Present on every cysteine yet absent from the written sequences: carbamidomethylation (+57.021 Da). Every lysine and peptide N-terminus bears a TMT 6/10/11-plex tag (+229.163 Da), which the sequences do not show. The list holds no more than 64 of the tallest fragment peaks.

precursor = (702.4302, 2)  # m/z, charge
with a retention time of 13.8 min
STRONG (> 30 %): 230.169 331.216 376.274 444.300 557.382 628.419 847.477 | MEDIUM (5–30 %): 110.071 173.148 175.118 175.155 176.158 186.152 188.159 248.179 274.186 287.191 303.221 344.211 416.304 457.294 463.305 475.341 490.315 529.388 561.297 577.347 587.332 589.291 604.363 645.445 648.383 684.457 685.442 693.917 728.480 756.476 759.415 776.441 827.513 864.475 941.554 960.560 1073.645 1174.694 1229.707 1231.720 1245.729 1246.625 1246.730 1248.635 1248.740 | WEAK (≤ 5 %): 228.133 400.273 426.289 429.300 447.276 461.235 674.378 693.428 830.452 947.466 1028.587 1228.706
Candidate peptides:
- TLLAQANSK (prob. 0.99)
Modified residues: only the fixed ones
Formula: C56[13C]8H112N14[15N]2O18
Error: -6.5 ppm
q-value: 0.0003
Peak annotations: 230.169 is intact tag, 444.300 is b2, 557.382 is b3, 376.274 is y1, 331.216 is b1, 847.477 is y6, 628.419 is b4, 648.383 is y4, 756.476 is b5, 960.560 is y7, 776.441 is y5, 577.347 is y3, 463.305 is y2, 303.221 is a1, 1073.645 is y8, 416.304 is a2, 827.513 is b6, 693.917 is precursor-NH3^2, 529.388 is a3, 759.415 is y5-NH3, 941.554 is b7, 728.480 is a5, 426.289 is b2-H2O, 693.428 is precursor-H2O^2, 830.452 is y6-NH3, 1028.587 is b8

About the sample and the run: Proteolysis was carried out with trypsin. Ions fragmented via HCD.